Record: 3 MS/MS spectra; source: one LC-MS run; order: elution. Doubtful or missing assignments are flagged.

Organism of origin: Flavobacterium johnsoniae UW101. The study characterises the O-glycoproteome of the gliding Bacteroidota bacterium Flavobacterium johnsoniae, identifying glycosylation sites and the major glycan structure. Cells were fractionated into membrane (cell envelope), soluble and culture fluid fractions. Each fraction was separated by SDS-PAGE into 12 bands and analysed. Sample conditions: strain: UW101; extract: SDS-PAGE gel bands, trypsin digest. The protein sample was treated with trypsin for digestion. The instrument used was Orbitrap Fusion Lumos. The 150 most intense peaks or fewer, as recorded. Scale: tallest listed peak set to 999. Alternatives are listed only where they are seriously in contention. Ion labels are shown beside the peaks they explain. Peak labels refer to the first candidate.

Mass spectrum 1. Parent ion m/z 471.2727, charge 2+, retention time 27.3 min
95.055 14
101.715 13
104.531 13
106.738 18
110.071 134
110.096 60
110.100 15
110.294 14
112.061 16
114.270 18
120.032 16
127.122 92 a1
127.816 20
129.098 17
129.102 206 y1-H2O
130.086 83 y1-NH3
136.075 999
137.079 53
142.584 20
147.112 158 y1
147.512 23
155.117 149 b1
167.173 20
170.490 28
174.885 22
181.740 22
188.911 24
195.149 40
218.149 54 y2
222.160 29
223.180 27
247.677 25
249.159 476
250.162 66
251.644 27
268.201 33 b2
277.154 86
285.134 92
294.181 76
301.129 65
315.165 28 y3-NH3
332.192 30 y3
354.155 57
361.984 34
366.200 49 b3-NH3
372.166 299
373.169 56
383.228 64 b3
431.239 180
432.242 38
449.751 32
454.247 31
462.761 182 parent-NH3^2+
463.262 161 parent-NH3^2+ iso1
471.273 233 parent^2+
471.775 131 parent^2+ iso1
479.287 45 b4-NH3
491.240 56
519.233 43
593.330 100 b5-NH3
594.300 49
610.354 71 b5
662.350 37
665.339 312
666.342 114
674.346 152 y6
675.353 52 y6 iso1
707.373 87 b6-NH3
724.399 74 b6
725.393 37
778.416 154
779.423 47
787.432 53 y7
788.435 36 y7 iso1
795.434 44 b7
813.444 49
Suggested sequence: [Delta:H(2)C(2)]-KLDLNNAK
Match confidence: probable, 90%
Modifications: an acetaldehyde adduct on the N-terminus
Error: -3.5 ppm
Bonds covered: 6 of 7
Observed mass: 940.531 Da
Order not shown by the fragments: L4-N5

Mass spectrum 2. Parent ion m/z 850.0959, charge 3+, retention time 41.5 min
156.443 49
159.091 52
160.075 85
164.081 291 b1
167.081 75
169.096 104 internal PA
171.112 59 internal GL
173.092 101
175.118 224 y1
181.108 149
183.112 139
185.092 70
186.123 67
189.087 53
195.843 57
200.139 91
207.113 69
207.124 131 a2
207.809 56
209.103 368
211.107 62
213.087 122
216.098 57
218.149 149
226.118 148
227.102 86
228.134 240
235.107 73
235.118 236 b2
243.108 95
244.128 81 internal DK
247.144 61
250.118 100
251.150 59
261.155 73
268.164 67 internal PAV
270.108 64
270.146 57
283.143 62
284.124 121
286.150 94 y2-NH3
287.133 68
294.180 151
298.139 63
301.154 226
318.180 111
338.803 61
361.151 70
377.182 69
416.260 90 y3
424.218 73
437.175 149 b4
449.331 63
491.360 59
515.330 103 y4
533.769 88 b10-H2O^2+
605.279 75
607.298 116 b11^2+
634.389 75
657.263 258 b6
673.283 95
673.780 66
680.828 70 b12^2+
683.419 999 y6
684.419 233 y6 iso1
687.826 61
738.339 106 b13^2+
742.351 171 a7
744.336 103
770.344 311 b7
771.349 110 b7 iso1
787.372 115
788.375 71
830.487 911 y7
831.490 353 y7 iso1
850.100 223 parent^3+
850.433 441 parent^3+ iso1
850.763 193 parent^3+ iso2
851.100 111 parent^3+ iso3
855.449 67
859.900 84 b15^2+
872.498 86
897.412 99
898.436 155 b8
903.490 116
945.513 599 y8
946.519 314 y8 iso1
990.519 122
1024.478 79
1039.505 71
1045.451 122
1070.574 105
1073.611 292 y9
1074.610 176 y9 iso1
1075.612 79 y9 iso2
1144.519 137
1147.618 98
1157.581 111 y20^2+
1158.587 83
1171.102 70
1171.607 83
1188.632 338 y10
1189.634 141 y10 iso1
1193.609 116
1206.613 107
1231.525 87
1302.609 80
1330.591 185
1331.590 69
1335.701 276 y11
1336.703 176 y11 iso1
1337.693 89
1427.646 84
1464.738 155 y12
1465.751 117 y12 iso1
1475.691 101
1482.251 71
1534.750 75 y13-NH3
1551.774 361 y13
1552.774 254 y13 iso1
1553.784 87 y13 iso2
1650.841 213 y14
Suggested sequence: [Delta:H(2)C(2)]-HASDYGLKVSEFDKDFPAVIQR
Match confidence: likely, 80%
Observed mass: 2547.266 Da

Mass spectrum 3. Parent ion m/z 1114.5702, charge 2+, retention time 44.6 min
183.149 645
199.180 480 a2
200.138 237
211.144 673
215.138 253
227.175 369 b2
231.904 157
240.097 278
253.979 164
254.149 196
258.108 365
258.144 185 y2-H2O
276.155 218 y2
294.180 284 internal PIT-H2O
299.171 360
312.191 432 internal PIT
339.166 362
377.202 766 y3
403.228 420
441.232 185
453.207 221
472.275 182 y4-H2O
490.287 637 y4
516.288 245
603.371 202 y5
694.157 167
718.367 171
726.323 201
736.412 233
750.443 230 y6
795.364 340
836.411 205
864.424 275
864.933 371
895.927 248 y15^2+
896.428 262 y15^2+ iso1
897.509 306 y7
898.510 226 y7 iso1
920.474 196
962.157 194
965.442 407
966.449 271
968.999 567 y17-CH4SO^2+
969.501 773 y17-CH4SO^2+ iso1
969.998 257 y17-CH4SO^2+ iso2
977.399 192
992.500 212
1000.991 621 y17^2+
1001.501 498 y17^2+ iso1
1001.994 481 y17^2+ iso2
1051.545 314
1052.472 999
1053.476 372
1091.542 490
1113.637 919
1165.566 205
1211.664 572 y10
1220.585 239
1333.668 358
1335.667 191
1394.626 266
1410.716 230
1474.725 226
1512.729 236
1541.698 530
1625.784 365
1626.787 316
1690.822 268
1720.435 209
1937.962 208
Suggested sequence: IIPITSEM[Oxidation]DGEKFFILTEK selected as M+1
Match confidence: probable, 90%
Modifications: oxidation on M8
Bonds covered: 9 of 18
Observed mass: 2227.126 Da (M+1 peak)
Order not shown by the fragments: P3-I4, T5-D9, G10-K12, E18-K19